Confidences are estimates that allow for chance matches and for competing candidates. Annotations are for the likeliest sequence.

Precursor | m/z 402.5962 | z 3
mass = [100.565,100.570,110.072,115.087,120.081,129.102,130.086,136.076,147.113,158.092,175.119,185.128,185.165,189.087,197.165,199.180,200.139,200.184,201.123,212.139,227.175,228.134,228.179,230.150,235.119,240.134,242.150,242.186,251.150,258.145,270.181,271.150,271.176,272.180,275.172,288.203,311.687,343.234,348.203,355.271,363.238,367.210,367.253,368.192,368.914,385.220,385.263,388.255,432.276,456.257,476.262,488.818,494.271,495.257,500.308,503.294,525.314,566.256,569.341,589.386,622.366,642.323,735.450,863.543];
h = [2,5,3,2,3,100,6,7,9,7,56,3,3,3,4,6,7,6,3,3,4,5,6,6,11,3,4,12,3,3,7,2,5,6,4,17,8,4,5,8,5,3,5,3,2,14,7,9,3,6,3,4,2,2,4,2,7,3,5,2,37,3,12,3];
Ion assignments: 110.072: Imm-H, 129.102: y1-H2O, 130.086: y1-NH3, 147.113: y1, 212.139: b2-H2O, 230.150: b2, 258.145: y2-NH3, 275.172: y2, 311.687: y5 2+, 343.234: b3, 348.203: internal IPH, 355.271: internal LKI, 368.914: y9 3+, 388.255: y3, 432.276: y7 2+, 476.262: internal PHLQ, 488.818: y8 2+, 525.314: y4, 622.366: y5, 735.450: y6, 863.543: y7
Best match: TKLKIPHLQK (confidence 0.99)
Chemical formula: C56H100N16O13 | Precursor mass error: +1.0 ppm | Intensity explained: 47% | Bonds covered: 9 of 9 | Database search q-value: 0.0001 | Species: Homo sapiens | Neutral mass: 1204.767 Da

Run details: Organism(s): Homo sapiens. The sample: material: right atrium biopsy; clinical group: mitral valve regurgitation; fraction: 7. The digest was prepared with trypsin. Instrument: Q Exactive (fragmentation by HCD).